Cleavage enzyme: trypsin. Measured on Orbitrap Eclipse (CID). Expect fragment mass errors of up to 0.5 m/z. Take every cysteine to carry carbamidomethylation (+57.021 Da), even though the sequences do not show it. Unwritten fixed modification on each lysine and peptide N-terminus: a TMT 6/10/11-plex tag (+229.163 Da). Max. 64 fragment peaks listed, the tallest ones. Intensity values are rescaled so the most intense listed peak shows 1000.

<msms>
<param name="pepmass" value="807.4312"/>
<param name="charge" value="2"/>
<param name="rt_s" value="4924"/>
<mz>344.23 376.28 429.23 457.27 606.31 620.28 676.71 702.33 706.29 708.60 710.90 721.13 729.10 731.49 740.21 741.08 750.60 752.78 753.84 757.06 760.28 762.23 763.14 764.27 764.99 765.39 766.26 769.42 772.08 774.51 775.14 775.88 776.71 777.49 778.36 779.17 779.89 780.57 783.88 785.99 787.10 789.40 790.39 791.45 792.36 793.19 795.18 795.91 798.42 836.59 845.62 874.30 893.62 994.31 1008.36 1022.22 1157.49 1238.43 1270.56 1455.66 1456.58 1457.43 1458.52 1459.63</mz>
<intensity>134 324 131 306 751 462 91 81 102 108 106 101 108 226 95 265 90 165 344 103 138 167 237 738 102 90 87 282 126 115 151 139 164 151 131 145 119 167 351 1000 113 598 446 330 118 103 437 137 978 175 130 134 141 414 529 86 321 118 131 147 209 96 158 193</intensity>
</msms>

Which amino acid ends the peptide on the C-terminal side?
K (lysine).

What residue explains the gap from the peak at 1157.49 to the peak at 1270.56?
The residue mass of leucine or isoleucine (L/I) is 113.08, which matches the gap of 113.07.

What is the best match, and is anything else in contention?
- NLYWSDTEK 99%

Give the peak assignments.
344.23: b1
376.28: y1
429.23: a2
457.27: b2
606.31: y3
620.28: b3
798.42: prec-H2O²⁺
994.31: y6
1008.36: b6
1157.49: y7
1238.43: b8
1270.56: y8

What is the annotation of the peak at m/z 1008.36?
m/z 1008.36 is due to b6, that is, the first 6 residues (NLYWSD), charge 1+.

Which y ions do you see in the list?
y1, y3, y6, y7 and y8.